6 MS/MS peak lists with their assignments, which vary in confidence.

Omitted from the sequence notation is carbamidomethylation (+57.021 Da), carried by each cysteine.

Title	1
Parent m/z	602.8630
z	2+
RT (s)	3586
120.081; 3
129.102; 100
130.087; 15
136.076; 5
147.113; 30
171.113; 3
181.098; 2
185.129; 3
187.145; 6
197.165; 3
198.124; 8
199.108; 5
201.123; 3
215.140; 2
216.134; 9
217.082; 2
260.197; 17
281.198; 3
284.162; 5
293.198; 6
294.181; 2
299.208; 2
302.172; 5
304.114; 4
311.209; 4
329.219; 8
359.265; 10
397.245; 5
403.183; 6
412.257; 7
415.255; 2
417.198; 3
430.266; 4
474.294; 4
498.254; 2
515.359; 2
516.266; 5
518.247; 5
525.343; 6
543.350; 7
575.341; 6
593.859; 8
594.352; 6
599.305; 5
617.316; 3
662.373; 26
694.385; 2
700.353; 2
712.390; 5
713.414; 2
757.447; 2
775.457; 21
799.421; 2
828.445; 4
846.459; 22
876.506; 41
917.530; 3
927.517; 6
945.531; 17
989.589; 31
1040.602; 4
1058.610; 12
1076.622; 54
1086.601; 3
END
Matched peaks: 147.113 = y1; 260.197 = y2; 989.589 = y8; 1076.622 = y9; 216.134 = b2; 945.531 = b8; 1058.610 = b9; 129.102 = y1-H2O; 130.087 = y1-NH3; 299.208 = y5-NH3²⁺; 198.124 = b2-H2O; 199.108 = b2-NH3; 927.517 = b8-H2O; 1040.602 = b9-H2O; 917.530 = a8; 593.859 = prec-H2O²⁺; 594.352 = prec-NH3²⁺; 311.209 = SKI-H2O internal; 329.219 = SKI internal
Likeliest peptide: KSCSKIQILK, 0.35 or KWKQIFNLK, 0.30
More than one peptide fits the precursor and some of the fragments.

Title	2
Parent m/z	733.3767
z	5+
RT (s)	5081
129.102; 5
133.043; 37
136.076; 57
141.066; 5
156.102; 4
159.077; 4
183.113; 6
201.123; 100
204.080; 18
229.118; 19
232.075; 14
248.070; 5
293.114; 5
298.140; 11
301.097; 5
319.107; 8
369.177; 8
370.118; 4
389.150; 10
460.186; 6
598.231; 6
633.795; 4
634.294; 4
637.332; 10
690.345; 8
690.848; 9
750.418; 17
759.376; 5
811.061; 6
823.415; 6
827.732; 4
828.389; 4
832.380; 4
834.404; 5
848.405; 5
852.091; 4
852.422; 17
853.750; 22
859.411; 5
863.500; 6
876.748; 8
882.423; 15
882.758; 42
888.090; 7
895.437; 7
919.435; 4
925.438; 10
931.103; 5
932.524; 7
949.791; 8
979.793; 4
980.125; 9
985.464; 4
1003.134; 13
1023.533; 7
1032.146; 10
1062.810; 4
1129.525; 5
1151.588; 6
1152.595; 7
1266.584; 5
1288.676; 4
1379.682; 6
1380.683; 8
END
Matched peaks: -
Likeliest peptide: unassigned

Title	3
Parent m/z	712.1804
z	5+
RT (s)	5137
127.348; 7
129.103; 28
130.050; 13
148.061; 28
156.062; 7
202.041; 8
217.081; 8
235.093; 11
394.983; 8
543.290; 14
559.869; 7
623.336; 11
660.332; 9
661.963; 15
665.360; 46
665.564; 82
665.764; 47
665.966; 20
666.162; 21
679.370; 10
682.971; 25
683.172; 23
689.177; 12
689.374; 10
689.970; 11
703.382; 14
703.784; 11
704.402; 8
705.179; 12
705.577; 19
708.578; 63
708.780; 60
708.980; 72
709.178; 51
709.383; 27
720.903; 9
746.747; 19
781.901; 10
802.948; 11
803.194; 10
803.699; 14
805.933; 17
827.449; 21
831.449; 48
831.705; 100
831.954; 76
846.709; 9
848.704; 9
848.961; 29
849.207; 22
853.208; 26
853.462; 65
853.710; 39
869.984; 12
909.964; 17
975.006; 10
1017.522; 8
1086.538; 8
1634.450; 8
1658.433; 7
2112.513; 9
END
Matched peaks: 148.061 = y1; 235.093 = y2; 660.332 = y11²⁺; 909.964 = y15²⁺; 1017.522 = y17²⁺; 689.177 = y29⁵⁺; 805.933 = b14²⁺; 869.984 = b15²⁺; 623.336 = b16³⁺; 746.747 = b19³⁺; 130.050 = y1-H2O; 217.081 = y2-H2O; 703.382 = b12-NH3²⁺; 708.578 = prec-H2O⁵⁺; 708.780 = prec-NH3⁵⁺; 689.374 = y29⁵⁺ 13C; 708.980 = prec-NH3⁵⁺ 13C; 709.178 = prec-NH3⁵⁺ 13C2; 709.383 = prec-NH3⁵⁺ 13C3
Likeliest peptide: DALRNVLNRELQTSKEKLESRRLEQLSDSE, 0.60

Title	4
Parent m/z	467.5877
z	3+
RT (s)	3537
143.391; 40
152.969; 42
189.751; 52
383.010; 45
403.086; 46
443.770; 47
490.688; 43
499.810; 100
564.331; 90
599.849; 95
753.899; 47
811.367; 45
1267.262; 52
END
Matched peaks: 499.810 = y8²⁺; 564.331 = y9²⁺; 599.849 = y10²⁺
Likeliest peptide: DSAELAERQLLR, 0.90
Protein: Trafficking kinesin-binding protein milt isoform X1 (LOC113504494, A0A7E5WPG7)
Protein positions: 290-301

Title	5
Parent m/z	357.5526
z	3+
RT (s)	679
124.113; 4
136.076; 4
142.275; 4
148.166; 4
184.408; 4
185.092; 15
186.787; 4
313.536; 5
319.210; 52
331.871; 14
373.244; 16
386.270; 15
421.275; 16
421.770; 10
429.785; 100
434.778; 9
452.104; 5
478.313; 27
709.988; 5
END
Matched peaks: -
Likeliest peptide: no peptide assigned

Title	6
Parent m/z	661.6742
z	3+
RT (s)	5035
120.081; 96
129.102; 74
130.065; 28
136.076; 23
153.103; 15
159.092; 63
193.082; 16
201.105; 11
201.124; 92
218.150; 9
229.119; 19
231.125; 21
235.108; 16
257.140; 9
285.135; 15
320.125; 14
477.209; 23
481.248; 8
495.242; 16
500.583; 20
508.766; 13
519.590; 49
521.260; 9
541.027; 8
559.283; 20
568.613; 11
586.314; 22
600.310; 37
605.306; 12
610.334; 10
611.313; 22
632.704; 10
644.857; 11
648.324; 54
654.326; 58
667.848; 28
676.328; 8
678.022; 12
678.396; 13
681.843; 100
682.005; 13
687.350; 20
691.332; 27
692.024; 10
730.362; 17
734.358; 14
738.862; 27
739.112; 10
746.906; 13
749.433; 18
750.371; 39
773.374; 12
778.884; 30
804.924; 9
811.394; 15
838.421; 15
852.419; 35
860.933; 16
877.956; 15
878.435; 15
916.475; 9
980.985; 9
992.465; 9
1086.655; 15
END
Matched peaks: 218.150 = y2; 1086.655 = y10; 644.857 = y12²⁺; 746.906 = y14²⁺; 877.956 = y16²⁺; 229.119 = b2; 201.124 = a2; 120.081 = imm F
Likeliest peptide: DIFDGFDSPLTAKTKEKA, 0.70

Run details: Material from Trichoplusia ni was analysed. The sample: strain: High Five cells; material: purified recombinant human UBR4/KCMF1/CALM1 complex with copurified insect proteins; extract: HisTrap affinity and size-exclusion purification. The digesting enzyme was Asp-N. Spectra were recorded on Orbitrap Exploris 480 using HCD fragmentation.